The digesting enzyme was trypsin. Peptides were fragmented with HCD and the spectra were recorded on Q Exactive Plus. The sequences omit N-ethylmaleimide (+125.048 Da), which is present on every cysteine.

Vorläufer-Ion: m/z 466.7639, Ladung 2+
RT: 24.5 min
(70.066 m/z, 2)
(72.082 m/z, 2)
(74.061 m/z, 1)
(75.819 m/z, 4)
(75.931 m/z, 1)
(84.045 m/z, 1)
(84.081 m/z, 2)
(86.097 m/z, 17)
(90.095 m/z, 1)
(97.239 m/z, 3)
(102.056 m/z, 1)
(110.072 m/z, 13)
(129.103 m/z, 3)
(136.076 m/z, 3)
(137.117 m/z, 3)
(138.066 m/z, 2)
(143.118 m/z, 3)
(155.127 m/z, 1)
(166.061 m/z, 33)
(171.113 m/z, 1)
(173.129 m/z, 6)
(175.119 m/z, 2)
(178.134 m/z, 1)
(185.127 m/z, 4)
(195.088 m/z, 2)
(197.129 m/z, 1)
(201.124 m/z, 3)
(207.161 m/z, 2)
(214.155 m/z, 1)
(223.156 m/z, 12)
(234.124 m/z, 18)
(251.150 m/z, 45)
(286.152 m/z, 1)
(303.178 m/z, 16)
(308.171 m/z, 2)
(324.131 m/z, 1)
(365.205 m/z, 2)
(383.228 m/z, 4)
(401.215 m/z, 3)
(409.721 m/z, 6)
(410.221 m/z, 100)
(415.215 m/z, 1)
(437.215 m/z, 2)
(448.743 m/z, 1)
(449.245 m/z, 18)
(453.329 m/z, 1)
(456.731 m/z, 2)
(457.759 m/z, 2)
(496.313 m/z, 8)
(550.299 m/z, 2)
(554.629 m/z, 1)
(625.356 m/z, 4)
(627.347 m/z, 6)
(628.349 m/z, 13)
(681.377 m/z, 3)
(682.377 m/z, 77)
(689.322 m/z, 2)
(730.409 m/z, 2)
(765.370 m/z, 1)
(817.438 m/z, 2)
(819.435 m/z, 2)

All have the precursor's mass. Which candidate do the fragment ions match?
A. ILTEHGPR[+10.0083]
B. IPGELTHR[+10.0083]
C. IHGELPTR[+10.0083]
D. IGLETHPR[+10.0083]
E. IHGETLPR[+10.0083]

Answer: C (IHGELPTR[+10.0083]). Ion matches (b and y): 3 for A, 3 for B, 11 for C, 4 for D and 9 for E.

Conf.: 0.99
Interpreted peaks:
185.127 y1
383.228 y3
496.313 y4
625.356 y5
682.377 y6
819.435 y7
410.221 y7++
251.150 b2
308.171 b3
437.215 b4
550.299 b5
401.215 y7-H2O++
223.156 a2
457.759 p-H2O++
195.088 internal-HG
324.131 internal-HGE
70.066 imm P
74.061 imm T
84.045 imm E-H2O
86.097 imm L/I
102.056 imm E
110.072 imm H